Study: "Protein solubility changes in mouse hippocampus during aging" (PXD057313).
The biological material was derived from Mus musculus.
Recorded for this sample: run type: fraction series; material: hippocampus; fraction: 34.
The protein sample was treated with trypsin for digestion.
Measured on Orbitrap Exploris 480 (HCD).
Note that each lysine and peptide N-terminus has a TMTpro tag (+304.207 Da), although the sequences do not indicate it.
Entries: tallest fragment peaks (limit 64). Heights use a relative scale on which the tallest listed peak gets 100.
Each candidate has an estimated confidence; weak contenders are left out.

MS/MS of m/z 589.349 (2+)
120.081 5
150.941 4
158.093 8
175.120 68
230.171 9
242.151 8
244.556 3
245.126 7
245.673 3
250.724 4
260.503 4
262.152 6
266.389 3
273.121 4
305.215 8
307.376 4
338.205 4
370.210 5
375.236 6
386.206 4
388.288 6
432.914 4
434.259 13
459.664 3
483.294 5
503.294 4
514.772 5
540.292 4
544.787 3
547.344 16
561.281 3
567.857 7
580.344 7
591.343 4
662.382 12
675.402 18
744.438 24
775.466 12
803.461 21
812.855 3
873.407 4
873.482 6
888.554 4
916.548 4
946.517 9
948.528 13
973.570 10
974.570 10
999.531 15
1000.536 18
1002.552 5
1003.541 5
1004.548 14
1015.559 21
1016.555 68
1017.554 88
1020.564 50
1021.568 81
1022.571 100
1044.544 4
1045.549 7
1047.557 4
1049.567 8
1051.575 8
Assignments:
ion	m/z
y1	175.12
y2	262.15
y3	375.24
y4	503.29
y6	744.44
b1	434.26
b2	547.34
b3	675.40
b4	803.46
b5	916.55
y1-NH3	158.09
y2-NH3	245.13
a4	775.47
a5	888.55
p-H2O²⁺	580.34
int. LQQ	370.21
int. LQQL	483.29
whole tag	305.22
Matches:
- ELQQLSR (99%)
Modified residues: only the fixed ones
Formula: C44[13C]7H89N13[15N]2O16
Species: Mus musculus
Residues the ladder does not order: none